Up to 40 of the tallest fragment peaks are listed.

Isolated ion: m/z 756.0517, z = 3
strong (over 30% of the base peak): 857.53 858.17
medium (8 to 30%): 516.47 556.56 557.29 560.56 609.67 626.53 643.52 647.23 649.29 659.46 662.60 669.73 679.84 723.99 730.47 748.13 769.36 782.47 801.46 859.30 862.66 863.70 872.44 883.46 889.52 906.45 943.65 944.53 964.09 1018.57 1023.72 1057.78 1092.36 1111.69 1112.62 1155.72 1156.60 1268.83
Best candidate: LQVNGQQGGGSEPAAAAAVVAAGDK 90%
Modified residues: none; Elemental formula: C94H156N30O35; Share of listed intensity explained: 26%; Backbone bonds with an ion: 8 of 24; Source protein: Poly(U)-binding-splicing factor PUF60 (PUF60, Q9UHX1); Measured neutral mass: 2265.133 Da; Order not shown by the fragments: L1-N4, G5-E12, P13-A14, V20-K25
Peak labels:
556.56 → y_13++
560.56 → y_6+
659.46 → y_7+
662.60 → b_14++
730.47 → y_8+
801.46 → y_9+
872.44 → y_10+
906.45 → y_21++
943.65 → y_11+
1111.69 → y_13+
1112.62 → y_13+ isotope
1155.72 → b_12+

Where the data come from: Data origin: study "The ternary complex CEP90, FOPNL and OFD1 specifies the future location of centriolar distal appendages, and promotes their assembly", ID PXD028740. Organism(s): Homo sapiens. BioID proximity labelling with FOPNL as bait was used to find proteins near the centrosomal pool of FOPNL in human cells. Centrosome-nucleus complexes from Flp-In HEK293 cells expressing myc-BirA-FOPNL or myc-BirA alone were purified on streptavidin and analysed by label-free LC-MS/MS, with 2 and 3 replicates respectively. The digest was prepared with trypsin. Note that the data were acquired on Orbitrap Fusion with CID fragmentation. Expect fragment mass errors of up to 0.5 m/z.